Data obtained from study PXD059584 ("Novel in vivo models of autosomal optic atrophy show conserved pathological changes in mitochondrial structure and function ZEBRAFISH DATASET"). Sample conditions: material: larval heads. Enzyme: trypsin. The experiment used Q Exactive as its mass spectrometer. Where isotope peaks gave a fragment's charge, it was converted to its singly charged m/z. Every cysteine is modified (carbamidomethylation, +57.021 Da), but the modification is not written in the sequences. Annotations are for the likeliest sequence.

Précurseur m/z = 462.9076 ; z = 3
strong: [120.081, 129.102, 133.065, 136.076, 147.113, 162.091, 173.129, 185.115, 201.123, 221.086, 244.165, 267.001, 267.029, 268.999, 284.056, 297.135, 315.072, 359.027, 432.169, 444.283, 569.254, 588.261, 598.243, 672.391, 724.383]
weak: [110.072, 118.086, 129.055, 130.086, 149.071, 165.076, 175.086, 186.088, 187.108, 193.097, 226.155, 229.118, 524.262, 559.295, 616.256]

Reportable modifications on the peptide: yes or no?
Yes, record oxidation on M3.

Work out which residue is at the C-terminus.
K = lysine.

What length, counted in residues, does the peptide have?
Residues: 12.

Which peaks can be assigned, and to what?
* 147.113 = y_1 +K
* 244.165 = y_2 +P
* 444.283 = y_4 +SL
* 672.391 = y_6 +DI
* 432.169 = b_3 +FHM[Oxidation]
* 616.256 = b_5 +PS
* 129.102 = y_1-H2O
* 130.086 = y_1-NH3
* 226.155 = y_2-H2O
* 598.243 = b_5-H2O
* 588.261 = a_5
* 110.072 = imm. H
* 120.081 = imm. F

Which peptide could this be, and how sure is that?
FHM[Oxidation]PSVDISLPK, probability 0.99

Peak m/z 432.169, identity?
m/z 432.169 is due to b_3, that is, the first 3 residues (FHM), charge 1+.

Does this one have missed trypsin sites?
No site was missed.

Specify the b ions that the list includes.
b3 and b5.

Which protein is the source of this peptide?
Periaxin (prx, A0AB32T901), residues 1695 to 1706.